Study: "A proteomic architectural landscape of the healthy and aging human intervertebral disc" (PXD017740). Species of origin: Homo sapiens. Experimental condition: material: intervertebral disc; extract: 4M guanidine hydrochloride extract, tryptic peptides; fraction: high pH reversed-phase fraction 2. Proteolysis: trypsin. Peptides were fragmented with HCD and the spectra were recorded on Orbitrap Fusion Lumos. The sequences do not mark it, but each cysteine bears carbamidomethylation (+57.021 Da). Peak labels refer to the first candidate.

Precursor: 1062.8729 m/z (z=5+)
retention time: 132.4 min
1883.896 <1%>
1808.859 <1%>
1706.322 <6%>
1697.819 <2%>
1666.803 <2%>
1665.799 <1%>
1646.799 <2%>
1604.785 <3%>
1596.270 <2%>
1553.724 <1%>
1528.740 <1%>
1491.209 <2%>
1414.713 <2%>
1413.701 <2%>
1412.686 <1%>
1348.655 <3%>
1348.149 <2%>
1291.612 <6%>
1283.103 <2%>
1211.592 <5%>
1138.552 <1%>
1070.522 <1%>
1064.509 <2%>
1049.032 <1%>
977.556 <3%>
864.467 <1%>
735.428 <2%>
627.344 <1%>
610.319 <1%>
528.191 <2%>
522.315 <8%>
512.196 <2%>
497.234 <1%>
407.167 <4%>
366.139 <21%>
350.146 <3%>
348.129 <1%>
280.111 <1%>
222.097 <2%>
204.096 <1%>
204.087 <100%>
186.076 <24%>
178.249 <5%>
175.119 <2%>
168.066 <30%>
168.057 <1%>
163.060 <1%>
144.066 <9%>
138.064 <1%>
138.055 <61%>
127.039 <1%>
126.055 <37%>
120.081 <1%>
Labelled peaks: 175.119 (y1), 522.315 (y4), 735.428 (y6), 864.467 (y7), 977.556 (y8), 1413.701 (y12), 1528.740 (y13), 1665.799 (y14), 1883.896 (y16), 1211.592 (y21 2+), 1291.612 (y22 2+), 1348.149 (y23 2+), 1491.209 (y26 2+), 627.344 (b6), 1283.103 (y22-NH3 2+), 497.234 (b5-NH3), 610.319 (b6-NH3), 138.055 (oxonium HexNAc fragment), 144.066 (oxonium HexNAc fragment), 168.066 (oxonium HexNAc-2H2O), 186.076 (oxonium HexNAc-H2O), 204.087 (oxonium HexNAc), 366.139 (oxonium HexHexNAc), 512.196 (oxonium HexHexNAcFuc), 528.191 (oxonium Hex2HexNAc), 1604.785 (Y0 2+), 1706.322 (Y1 2+), 120.081 (immonium F), 1348.655 (y23 2+ iso1), 1414.713 (y12 iso1), 1666.803 (y14 iso1)
Ranked matches: {"INGTQICPNDLVAFHDFSSDLENVPHLR carrying about 2102 Da of N-glycan of unsettled composition": 0.90}